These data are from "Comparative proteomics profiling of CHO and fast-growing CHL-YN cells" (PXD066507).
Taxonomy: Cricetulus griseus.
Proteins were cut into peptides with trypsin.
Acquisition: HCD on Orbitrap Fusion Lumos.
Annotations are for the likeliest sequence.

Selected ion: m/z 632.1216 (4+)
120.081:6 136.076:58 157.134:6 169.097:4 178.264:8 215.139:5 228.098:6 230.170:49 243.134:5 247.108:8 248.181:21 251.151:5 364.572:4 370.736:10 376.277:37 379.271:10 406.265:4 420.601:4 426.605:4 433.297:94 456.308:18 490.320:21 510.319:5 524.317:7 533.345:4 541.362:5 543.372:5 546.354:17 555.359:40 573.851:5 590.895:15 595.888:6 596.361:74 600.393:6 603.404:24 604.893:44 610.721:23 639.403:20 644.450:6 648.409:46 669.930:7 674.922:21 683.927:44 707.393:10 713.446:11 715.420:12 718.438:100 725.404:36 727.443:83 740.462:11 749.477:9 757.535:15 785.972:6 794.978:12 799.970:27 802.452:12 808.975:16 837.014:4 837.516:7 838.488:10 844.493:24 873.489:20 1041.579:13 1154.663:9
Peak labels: y1+ 376.277 | y2+ 433.297 | y3+ 596.361 | y4+ 725.404 | y5+ 838.488 | b2+ 644.450 | b3+ 757.535 | b3++ 379.271 | b5++ 456.308 | b7++ 555.359 | b8++ 604.893 | b9++ 648.409 | b10++ 683.927 | b11++ 727.443 | b12++ 808.975 | b13++ 844.493 | y4-H2O+ 707.393 | b7-H2O++ 546.354 | b8-H2O++ 595.888 | b9-H2O++ 639.403 | b10-H2O++ 674.922 | b11-H2O++ 718.438 | b12-H2O++ 799.970 | internal LE-CO 215.139 | internal LE 243.134 | imm Y 136.076 | cleaved tag 230.170
First choice: [TMT6plex]-GK[TMT6plex]LPGPTVSASYALEYGK[TMT6plex] (0.99)
Calculated monoisotopic mass: 2524.4510 Da | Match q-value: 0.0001 | Neutral mass: 2524.457 Da